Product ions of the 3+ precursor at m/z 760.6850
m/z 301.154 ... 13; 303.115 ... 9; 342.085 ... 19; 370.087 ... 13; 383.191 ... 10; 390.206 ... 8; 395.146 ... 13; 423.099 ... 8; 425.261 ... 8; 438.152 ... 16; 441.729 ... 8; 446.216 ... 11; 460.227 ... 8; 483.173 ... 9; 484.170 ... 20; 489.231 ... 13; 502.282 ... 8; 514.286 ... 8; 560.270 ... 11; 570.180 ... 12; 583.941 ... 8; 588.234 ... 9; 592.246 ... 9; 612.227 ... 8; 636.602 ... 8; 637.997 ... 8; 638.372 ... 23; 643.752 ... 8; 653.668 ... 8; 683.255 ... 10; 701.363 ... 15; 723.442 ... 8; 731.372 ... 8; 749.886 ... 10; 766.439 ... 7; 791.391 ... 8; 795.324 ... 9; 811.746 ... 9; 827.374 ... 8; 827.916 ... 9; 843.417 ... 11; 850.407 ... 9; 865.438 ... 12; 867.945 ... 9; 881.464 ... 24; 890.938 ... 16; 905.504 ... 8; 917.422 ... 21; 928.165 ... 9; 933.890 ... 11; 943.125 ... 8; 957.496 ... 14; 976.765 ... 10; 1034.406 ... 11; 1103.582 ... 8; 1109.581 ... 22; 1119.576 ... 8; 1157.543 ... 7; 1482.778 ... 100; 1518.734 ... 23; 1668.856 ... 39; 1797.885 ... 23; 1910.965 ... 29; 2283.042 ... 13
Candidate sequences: {"C[+119.0041]FLEADPYIDIDQNVLHR": "85%", "something unlisted": "15%"}
Formula: C99H150N26O32S2
Calculated mass: 2279.0351 Da
Bonds covered: 10 of 17
Source protein: CD109 antigen (CD109, Q6YHK3)
Position in protein: 995-1012
Precursor neutral mass: 2279.033 Da
Order not fixed by the main ion series: C1-F2, P7-I9, D10-I11, N14-V15, L16-R18
Explained peaks: y3 (425.261), y5 (638.372), y6 (766.439), y7 (881.464), y9 (1109.581), y12 (1482.778), y14 (1668.856), y15 (1797.885), y16 (1910.965), b2 (370.087), b3 (483.173), b4 (612.227), b5 (683.255), y15-17(2+) (890.938), internal FLE (390.206)

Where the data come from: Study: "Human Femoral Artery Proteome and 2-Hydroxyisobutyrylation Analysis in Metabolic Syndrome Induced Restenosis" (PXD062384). Biological source: Homo sapiens. The proteins underwent trypsin digestion. Instrument = timsTOF Pro. These are deconvoluted peaks, so an ion of higher charge, the precursor included, can appear at its 1+ m/z.